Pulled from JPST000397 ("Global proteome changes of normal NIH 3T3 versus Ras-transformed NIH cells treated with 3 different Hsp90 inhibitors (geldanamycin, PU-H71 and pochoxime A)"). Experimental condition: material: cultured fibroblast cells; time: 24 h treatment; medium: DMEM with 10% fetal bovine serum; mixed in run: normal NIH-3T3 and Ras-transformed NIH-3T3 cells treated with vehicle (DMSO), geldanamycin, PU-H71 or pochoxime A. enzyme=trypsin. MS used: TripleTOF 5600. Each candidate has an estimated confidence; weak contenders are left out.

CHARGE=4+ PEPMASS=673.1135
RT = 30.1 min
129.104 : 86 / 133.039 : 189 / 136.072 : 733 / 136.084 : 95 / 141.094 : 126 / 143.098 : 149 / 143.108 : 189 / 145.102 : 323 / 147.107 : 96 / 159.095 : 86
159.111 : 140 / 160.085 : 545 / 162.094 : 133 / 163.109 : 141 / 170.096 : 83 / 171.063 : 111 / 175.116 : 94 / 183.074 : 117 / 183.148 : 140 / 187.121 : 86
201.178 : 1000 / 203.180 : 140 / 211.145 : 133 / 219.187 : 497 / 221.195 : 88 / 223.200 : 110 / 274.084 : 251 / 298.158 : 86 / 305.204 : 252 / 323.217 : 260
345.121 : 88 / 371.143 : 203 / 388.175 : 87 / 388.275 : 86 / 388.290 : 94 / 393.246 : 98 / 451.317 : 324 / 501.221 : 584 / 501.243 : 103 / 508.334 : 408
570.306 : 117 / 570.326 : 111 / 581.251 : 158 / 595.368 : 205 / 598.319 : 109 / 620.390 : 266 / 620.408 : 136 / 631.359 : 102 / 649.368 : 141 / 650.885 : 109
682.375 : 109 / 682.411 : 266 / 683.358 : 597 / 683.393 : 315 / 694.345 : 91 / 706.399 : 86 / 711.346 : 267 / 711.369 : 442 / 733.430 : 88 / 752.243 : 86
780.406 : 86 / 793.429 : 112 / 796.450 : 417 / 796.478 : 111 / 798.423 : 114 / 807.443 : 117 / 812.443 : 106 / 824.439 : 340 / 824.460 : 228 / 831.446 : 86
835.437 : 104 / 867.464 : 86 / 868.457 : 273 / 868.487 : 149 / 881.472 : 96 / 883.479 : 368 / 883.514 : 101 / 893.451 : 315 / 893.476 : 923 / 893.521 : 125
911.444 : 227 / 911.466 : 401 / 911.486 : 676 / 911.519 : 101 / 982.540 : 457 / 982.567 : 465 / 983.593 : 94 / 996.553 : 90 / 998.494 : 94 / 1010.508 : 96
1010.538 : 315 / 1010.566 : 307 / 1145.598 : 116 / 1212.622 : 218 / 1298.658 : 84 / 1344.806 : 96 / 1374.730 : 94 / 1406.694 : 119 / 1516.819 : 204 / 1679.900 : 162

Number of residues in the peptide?
19 residues.

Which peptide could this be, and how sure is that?
(ac)-AC(cam)ARPLISVYSEK(itraq8)GESSGK(itraq8) (confidence 99%)

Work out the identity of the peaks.
immonium Y: 136.072
b2: 274.084
b3: 345.121
C(cam)AR internal: 388.175
y1: 451.317
b4: 501.221
y2: 508.334
b5-NH3: 581.251
y3: 595.368
y7++: 650.885
y4: 682.411
a6: 683.358
y8-H2O++: 706.399
b6: 711.346
y5-H2O: 793.429
a7: 796.450
YSEK(itraq8) internal: 812.443
b7: 824.439
y10-H2O++: 831.446
y6: 868.457
y11-NH3++: 881.472
a8: 883.479
b8-H2O: 893.476
b8: 911.486
a9: 982.540
b9: 1010.538
y9: 1516.819
y10: 1679.900

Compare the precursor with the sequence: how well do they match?
theoretical_mz=673.1164; error=-4.4 ppm.

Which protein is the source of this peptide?
Large ribosomal subunit protein uL4 (Rpl4, Q9D8E6), residues 2 to 20.

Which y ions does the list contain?
y1, y2, y3, y4, y6, y7, y9 and y10.

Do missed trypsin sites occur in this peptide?
The peptide has 1, after K13.